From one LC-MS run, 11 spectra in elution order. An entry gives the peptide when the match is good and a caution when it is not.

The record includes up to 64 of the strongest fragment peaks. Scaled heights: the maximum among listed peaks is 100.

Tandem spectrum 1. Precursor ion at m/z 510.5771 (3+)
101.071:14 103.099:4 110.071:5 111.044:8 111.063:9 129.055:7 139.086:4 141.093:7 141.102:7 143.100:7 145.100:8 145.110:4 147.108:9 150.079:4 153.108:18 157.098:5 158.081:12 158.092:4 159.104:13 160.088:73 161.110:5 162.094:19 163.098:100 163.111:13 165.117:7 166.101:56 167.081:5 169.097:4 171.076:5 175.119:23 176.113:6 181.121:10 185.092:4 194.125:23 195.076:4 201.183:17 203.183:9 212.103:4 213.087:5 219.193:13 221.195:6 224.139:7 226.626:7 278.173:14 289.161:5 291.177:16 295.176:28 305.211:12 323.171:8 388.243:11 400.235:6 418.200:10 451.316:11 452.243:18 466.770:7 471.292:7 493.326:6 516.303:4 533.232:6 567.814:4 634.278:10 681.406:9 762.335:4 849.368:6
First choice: (+304.21)-M(+15.99)QTSQTDQ(+0.98)NR (confidence 0.80) or (+304.21)-M(+15.99)QTSQTDQN(+0.98)R (confidence 0.10)
The fragments leave the site open.
Annotation (best match):
immonium Q: 101.071
y1-17: 158.092
y1: 175.119
y2: 289.161
tag ion: 305.211
y3: 418.200
b1: 452.243
b2-64: 516.303
y4: 533.232
y5: 634.278
y6: 762.335
y7: 849.368

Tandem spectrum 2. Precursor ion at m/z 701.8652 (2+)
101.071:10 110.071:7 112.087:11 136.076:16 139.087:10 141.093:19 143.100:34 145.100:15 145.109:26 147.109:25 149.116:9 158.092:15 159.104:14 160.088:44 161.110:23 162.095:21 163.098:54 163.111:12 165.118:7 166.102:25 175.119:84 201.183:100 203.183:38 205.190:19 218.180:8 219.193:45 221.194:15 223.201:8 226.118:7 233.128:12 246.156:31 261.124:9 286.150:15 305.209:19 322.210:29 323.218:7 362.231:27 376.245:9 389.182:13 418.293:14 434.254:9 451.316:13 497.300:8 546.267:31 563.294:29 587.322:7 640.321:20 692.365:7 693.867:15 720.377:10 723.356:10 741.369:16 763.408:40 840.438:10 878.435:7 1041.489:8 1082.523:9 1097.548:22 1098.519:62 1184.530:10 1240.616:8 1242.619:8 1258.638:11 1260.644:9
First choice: (+304.21)-GYDTVPYQR (confidence 0.99)
Calculated monoisotopic mass: 1401.7195 Da
Annotation:
immonium Q: 101.071
immonium R-17: 112.087
immonium Y: 136.076
y1-17: 158.092
y1: 175.119
y2-17: 286.150
b1: 362.231
int. PYQ: 389.182
a2: 497.300
y4-17: 546.267
y4: 563.294
b3: 640.321
b4-18: 723.356
b4: 741.369
y6: 763.408
b5: 840.438
y7: 878.435
y8: 1041.489

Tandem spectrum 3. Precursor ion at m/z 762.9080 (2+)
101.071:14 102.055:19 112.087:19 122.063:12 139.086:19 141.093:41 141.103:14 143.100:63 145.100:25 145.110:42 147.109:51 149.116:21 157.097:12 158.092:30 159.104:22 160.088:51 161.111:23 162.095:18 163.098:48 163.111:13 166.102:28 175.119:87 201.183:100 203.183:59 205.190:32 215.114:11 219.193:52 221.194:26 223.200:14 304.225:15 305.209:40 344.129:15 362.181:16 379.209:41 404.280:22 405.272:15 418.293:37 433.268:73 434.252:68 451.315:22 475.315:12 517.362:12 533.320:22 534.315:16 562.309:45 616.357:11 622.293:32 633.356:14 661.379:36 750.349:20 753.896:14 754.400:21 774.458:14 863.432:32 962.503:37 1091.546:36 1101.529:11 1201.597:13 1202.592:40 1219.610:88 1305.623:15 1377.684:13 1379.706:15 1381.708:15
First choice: (+304.21)-QEVLQGGEFGR isolated at M+1 (confidence 0.99)
Calculated monoisotopic mass: 1522.8047 Da
Annotation:
immonium Q: 101.071
immonium E: 102.055
immonium R-17: 112.087
y1-17: 158.092
y1: 175.119
y2-17: 215.114
tag ion: 305.209
y3-17: 362.181
y3: 379.209
a1: 405.272
b1: 433.268
a2: 534.315
b2: 562.309
y6: 622.293
b3: 661.379
y7: 750.349
p-17(2+): 753.896
p-17(2+) M+1: 754.400
b4: 774.458
y8: 863.432
y9: 962.503
y10: 1091.546

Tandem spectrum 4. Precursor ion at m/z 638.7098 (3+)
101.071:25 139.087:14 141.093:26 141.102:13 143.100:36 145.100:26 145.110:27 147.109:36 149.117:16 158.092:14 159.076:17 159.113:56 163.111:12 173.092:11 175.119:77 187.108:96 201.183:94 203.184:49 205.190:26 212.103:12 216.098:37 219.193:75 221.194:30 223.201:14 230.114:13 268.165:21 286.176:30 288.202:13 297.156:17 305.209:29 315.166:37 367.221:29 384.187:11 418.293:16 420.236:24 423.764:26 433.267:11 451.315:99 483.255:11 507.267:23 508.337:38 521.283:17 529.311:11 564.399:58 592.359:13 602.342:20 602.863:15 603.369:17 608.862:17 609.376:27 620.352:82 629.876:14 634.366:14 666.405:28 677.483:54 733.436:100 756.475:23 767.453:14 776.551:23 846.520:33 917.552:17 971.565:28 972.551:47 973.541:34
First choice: (+304.21)-DSIILATGATGTGK(+304.21) isolated at M+1 (confidence 0.99)
Calculated monoisotopic mass: 1912.1091 Da
Annotation:
int. ATG-18: 212.103
int. GTG: 216.098
int. ATG: 230.114
int. LAT-18: 268.165
int. LAT: 286.176
tag ion: 305.209
b1: 420.236
y1: 451.315
b2: 507.267
y2: 508.337
a3: 592.359
b3-18: 602.342
b3: 620.352
y4: 666.405
b4: 733.436
y5: 767.453
b5: 846.520
b6: 917.552

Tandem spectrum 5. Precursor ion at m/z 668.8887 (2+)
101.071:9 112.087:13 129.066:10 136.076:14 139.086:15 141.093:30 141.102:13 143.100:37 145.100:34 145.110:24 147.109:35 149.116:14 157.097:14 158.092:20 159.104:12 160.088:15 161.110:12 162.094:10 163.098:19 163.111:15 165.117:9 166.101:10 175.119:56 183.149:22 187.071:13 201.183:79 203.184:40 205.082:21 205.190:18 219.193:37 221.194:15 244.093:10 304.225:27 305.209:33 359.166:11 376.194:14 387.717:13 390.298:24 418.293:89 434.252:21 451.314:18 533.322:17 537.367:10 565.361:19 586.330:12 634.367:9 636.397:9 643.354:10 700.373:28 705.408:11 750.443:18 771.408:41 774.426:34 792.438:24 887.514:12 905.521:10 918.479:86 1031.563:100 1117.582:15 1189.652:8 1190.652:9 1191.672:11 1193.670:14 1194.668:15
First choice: (+304.21)-LFAGGPIGSGR isolated at M+1 (confidence 0.99)
Calculated monoisotopic mass: 1334.7613 Da
Annotation:
immonium R-17: 112.087
y1-17: 158.092
y1: 175.119
y4-17: 359.166
y4: 376.194
a1: 390.298
b1: 418.293
a2: 537.367
b2: 565.361
y6: 586.330
b3: 636.397
y7: 643.354
y8: 700.373
b5: 750.443
y9: 771.408
y10: 918.479

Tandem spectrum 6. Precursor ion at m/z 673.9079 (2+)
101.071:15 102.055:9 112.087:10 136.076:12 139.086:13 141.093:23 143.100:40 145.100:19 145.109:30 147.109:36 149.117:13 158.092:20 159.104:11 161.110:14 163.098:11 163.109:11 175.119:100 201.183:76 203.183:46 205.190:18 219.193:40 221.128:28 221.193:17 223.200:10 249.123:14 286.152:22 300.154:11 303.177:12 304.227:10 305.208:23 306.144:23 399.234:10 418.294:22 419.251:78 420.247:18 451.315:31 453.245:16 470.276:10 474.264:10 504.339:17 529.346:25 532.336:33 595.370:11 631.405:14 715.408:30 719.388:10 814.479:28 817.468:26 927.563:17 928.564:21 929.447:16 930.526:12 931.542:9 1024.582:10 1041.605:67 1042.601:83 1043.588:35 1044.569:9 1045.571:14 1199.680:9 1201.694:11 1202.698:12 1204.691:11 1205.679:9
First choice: (+304.21)-NLVGEIIQR isolated at M+1 (confidence 0.99)
Calculated monoisotopic mass: 1344.8032 Da
Annotation:
immonium Q: 101.071
immonium E: 102.055
immonium R-17: 112.087
y1-17: 158.092
y1: 175.119
y2-17: 286.152
int. GEI: 300.154
y2: 303.177
y3-17: 399.234
b1: 419.251
a2: 504.339
y4: 529.346
b2: 532.336
b3: 631.405
y6: 715.408
y7: 814.479
b5: 817.468
y8: 927.563
y8 M+1: 928.564

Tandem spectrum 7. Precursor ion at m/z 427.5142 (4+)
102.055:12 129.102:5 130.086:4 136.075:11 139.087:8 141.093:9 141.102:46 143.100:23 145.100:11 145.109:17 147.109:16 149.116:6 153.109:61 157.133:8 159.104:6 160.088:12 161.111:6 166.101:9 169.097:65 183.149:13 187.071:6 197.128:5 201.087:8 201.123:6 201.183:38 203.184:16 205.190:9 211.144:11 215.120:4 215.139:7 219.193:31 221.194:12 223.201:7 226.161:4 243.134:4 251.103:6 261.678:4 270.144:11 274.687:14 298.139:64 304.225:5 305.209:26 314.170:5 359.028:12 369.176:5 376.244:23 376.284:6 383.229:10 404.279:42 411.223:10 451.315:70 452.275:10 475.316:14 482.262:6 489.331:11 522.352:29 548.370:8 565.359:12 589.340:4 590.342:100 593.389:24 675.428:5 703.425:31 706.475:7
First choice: (+304.21)-VADIPAEIAAK(+304.21) isolated at M+1 (confidence 0.99)
Calculated monoisotopic mass: 1705.0235 Da
Annotation:
immonium E: 102.055
y1(2+): 226.161
y2(2+): 261.678
int. PAE: 298.139
tag ion: 305.209
int. AEI: 314.170
a1: 376.284
b1: 404.279
int. IPAE: 411.223
y1: 451.315
b2: 475.316
int. PAEIA: 482.262
y2: 522.352
b3: 590.342
y3: 593.389
a4: 675.428
b4: 703.425
y4: 706.475

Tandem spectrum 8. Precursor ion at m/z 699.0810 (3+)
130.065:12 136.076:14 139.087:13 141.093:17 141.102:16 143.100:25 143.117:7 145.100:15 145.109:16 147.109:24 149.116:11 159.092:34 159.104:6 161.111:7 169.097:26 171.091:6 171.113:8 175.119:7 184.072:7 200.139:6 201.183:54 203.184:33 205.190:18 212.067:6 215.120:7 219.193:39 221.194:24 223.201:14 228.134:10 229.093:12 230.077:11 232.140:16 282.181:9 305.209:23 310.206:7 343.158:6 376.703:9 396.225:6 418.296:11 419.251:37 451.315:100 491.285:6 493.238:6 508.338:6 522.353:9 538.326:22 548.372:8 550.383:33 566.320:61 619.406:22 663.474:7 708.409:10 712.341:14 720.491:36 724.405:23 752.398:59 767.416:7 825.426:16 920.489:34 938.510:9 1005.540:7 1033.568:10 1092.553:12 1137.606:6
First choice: (+304.21)-NFWPAINNIGLVK(+304.21) isolated at M+1 (confidence 0.95)
Calculated monoisotopic mass: 2093.2247 Da
Annotation:
immonium W: 159.092
int. PAI: 282.181
tag ion: 305.209
b1: 419.251
y1: 451.315
a2: 538.326
y2: 550.383
b2: 566.320
y3: 663.474
y4: 720.491
a3: 724.405
b3: 752.398
b5: 920.489
b6: 1033.568

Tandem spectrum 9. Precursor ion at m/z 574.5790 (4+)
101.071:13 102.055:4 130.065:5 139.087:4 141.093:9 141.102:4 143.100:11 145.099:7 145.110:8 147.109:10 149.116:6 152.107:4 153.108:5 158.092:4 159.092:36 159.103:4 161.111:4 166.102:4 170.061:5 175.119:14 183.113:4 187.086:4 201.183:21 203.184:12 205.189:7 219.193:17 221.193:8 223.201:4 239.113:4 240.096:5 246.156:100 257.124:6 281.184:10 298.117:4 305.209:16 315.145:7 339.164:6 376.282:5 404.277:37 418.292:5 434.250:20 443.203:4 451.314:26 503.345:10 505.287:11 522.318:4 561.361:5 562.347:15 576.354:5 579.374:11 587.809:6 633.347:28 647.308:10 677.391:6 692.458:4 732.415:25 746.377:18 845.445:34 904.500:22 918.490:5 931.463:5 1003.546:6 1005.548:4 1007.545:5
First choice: (+304.21)-EAQVWQQVESLIQK(+304.21) isolated at M+1 (confidence 0.99)
Calculated monoisotopic mass: 2293.2892 Da
Annotation:
immonium Q: 101.071
immonium E: 102.055
immonium W: 159.092
tag ion: 305.209
b1: 434.250
int. WQQ: 443.203
y1: 451.314
b2: 505.287
y2-18: 561.361
y2-17: 562.347
y2: 579.374
b3: 633.347
y3: 692.458
b4: 732.415
b5: 918.490

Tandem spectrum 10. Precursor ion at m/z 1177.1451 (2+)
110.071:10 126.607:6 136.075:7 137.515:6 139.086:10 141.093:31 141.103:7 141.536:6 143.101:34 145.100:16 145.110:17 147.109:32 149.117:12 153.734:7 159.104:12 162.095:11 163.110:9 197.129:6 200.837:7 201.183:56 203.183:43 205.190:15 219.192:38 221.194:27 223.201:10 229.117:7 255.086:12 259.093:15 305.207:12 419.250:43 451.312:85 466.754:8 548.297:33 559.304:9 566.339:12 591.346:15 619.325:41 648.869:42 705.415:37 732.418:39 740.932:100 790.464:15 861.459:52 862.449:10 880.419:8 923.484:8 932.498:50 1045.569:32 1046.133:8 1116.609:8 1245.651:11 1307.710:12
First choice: (+304.21)-NEALEAIAEALTANADK(+304.21) isolated at M+1 (confidence 0.99)
Calculated monoisotopic mass: 2351.2794 Da
Annotation:
b1: 419.250
y1: 451.312
b2: 548.297
y2: 566.339
a3: 591.346
b3: 619.325
b4: 732.418
b5: 861.459
y6: 923.484
b6: 932.498
b7: 1045.569
b8: 1116.609
b9: 1245.651
y10: 1307.710

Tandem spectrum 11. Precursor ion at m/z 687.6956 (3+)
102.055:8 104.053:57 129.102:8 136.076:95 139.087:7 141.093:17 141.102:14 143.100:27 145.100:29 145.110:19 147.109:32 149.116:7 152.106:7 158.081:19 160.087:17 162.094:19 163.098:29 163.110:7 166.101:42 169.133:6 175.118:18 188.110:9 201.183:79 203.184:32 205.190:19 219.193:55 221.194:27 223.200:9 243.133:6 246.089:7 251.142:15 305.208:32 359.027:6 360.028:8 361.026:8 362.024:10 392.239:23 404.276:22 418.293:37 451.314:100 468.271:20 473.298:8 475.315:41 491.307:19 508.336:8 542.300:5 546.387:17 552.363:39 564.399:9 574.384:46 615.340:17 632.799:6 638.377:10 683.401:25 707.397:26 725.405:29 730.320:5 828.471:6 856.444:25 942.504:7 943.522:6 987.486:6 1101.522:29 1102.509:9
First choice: (+304.21)-SVFSMMNYLMTK(+304.21) isolated at M+1 (confidence 0.90) or (+304.21)-SVFSMMN(+0.98)YLMTK(+304.21) (confidence 0.10)
A deamidated peptide is hard to tell from a heavier isotope of the unmodified one.
Calculated monoisotopic mass: 2059.0766 Da
Annotation (best match):
immonium M: 104.053
immonium Y: 136.076
tag ion: 305.208
b1: 392.239
y1: 451.314
b2-18: 473.298
b2: 491.307
y2: 552.363
b3: 638.377
y3: 683.401
b4-18: 707.397
b4: 725.405
b5: 856.444
y5-17: 942.504
b6: 987.486
b7: 1101.522

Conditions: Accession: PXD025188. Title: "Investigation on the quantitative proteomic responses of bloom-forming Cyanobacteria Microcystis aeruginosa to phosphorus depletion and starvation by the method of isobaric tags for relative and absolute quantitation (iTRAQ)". The sample was obtained from Microcystis aeruginosa. Sample conditions: strain: FACHB-905; material: cells; medium: BG-11 with varied phosphorus; time: 7 days; mixed conditions: phosphorus 5.4 mg/L (2 replicates), 0.054 mg/L (3 replicates), 0 mg/L (3 replicates); fraction: SCX fraction 5. The proteins underwent trypsin digestion. Instrument and fragmentation method: Q Exactive HF, HCD.